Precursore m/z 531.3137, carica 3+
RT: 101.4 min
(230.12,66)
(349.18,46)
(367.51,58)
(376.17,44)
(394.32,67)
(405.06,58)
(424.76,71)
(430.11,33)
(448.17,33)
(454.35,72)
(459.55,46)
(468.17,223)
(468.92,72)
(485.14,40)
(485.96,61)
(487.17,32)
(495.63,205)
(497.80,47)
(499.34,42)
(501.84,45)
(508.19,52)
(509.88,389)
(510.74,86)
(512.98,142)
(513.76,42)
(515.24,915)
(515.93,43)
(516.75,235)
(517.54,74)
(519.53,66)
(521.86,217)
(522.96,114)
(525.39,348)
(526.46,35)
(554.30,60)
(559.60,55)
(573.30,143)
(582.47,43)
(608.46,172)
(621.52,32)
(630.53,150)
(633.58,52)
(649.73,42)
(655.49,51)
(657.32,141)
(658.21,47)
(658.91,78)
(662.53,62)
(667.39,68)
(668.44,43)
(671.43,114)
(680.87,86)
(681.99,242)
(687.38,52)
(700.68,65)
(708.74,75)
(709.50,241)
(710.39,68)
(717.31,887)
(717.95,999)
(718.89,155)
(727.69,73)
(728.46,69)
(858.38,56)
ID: (+229.16)-FK(+229.16)GGSPLNTGR
How sure: 0.99
Other possibilities: nothing close
PTMs: a TMT 6/10/11-plex tag on the N-terminus and a TMT 6/10/11-plex tag on K2
Formula: C65[13C]8H120N18[15N]2O19
Theoretical neutral mass: 1590.9248 Da
Bond coverage: 8 of 10
Precursor neutral mass: 1590.919 Da
Order not shown by the fragments: G3-S5
Interpreted peaks:
525.39 → p-H2O+++
709.50 → b10++
516.75 → b6++
468.17 → b5++
608.46 → y10++
630.53 → b8++
573.30 → b7++
657.32 → y6+
680.87 → b9++
858.38 → y9+
658.21 → y6+ 13C

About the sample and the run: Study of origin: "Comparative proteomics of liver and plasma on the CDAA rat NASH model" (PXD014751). Species of origin: Rattus norvegicus. Conditions of this sample: strain: Han Wistar (RjHan:WI); time: 12 weeks on diet; diet: CDAA and CSAA animals mixed in one TMT plex. Digestion enzyme: trypsin. The measurements used Orbitrap Fusion Lumos as the mass spectrometer and CID for fragmentation. Fragment m/z values are accurate only to about 0.5.